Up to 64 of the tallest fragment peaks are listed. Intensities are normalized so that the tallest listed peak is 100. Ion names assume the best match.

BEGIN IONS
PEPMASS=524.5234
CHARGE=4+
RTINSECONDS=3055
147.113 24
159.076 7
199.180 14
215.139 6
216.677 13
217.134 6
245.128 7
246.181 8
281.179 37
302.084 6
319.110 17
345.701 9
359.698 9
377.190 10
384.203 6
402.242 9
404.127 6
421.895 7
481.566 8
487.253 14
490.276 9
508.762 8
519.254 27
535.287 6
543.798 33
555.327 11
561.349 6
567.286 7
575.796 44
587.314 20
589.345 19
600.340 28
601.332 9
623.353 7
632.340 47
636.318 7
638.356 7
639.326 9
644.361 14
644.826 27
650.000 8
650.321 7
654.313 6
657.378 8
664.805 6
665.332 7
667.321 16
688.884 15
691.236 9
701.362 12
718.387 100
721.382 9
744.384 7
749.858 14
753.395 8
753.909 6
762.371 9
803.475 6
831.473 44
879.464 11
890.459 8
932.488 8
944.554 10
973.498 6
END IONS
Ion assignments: 147.113 (y1), 667.321 (b5), 879.464 (y9), 639.326 (a5), 508.762 (y10++), 246.181 (y2), 650.000 (y18+++), 650.321 (b18+++)
Peptide: FYRAEVEALHSSGMTAVVK (0.90)
Formula: C93H147N25O28S
Mass error: +3.7 ppm
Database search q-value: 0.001
Residues the ladder does not order: Y2-E5, V6-L9, S11-V17

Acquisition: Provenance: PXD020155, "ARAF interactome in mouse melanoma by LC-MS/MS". Sample: Mus musculus. Sample conditions: strain: NRAS-mutated mouse melanoma cells; material: cultured melanoma cells; medium: HAM F-12 with 10% fetal bovine serum; extract: anti-ARAF immunoprecipitation, on-bead tryptic digest. Enzyme used for proteolysis: trypsin. For these measurements the instrument was Q Exactive HF-X and fragmentation was done by HCD.